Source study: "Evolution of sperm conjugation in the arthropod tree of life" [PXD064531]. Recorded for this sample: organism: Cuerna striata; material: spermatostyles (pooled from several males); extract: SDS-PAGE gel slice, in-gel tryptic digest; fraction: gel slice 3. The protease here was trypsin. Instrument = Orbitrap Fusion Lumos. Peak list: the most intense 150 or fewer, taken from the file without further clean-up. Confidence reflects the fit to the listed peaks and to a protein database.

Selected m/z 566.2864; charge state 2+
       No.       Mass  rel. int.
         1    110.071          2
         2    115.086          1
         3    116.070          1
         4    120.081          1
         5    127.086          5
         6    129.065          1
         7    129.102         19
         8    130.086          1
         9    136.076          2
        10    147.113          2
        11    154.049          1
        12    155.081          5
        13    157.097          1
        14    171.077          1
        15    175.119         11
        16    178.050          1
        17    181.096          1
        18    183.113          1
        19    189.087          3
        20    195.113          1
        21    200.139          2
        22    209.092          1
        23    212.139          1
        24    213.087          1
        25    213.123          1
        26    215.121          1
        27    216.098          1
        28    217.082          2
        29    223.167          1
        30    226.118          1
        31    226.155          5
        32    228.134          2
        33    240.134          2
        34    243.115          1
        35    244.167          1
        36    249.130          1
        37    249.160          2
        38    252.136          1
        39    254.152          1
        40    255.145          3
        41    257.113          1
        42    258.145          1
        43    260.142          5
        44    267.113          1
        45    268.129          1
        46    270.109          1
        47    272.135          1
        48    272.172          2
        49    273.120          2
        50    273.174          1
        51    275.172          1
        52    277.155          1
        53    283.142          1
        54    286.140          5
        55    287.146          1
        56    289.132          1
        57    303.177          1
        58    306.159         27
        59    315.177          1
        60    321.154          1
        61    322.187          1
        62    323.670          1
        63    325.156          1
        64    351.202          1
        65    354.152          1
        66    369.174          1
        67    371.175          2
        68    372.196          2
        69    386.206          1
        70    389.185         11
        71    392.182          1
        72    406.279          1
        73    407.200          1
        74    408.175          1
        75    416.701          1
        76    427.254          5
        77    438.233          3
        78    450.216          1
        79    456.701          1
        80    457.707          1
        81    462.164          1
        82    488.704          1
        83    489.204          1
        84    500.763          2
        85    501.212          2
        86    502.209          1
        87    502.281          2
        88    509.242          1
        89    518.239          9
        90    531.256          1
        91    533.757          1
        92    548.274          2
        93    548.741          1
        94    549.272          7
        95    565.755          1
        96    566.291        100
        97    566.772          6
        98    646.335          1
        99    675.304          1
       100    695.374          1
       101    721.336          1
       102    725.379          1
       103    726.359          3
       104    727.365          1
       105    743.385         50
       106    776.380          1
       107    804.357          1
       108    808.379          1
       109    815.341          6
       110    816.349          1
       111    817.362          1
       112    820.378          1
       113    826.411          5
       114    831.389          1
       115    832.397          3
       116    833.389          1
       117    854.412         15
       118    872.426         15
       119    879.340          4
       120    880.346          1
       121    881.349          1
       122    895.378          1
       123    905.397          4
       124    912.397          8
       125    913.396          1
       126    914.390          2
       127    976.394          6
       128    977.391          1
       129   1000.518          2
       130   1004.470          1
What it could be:
1. MKEPKPDMR	0.99
Modified residues: none
Precursor mass error: +0.5 ppm
Cleavages seen: 7 of 8
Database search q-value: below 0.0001
Source protein: Uncharacterized protein (g.18179, A0A1B6FYU9)
Order not shown by the fragments: P6-D7
Interpreted peaks: 175.119 [y1+] | 213.087 [PD internal] | 226.155 [PK internal] | 240.134 [KE-H2O internal] | 243.115 [b2-NH3+] | 258.145 [KE internal] | 260.142 [b2+] | 289.132 [y2-NH3+] | 306.159 [y2+] | 323.670 [y5++] | 371.175 [b3-H2O+] | 372.196 [y6++] | 389.185 [b3+] | 438.233 [PKPD internal] | 500.763 [y8++] | 501.212 [y4-NH3+] | 518.239 [y4+] | 646.335 [y5+] | 725.379 [y6-H2O+] | 726.359 [y6-NH3+] | 727.365 [y6-NH3+ 13C] | 743.385 [y6+] | 826.411 [b7+] | 854.412 [y7-H2O+] | 872.426 [y7+] | 1000.518 [y8+]